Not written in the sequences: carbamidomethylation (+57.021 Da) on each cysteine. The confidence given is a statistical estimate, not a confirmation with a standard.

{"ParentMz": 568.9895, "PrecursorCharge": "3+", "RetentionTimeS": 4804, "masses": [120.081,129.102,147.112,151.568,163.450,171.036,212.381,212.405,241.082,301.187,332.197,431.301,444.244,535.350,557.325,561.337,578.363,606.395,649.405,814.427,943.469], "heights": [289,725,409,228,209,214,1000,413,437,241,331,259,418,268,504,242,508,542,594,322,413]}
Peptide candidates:
1. KVESLQEEIAFLK[Carbamyl]K (confidence 0.90)
Modified residues: carbamylation on K13
Calculated mass: 1703.9458 Da
Error: +0.5 ppm
Share of listed intensity explained: 61%
Bond coverage: 8 of 13
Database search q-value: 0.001
Protein's organism: Mus musculus
Observed mass: 1703.947 Da
Residues whose order the peaks leave open: K1-S4, Q6-E7, L12-K13
Peak assignments: immonium F at 120.081 | y1-H2O at 129.102 | y1 at 147.112 | y2-NH3 at 301.187 | IAF internal at 332.197 | y3 at 431.301 | b4 at 444.244 | b5 at 557.325 | y4-NH3 at 561.337 | y4 at 578.363 | y5 at 649.405 | b7 at 814.427 | b8 at 943.469

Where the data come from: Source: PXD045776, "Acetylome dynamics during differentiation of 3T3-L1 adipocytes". The analysed material came from Mus musculus. Experimental condition: strain: 3T3-L1; material: differentiating adipocyte cells; extract: acetyl-lysine peptide immunoaffinity enrichment. Proteolysis: trypsin. Source instrument: Q Exactive HF.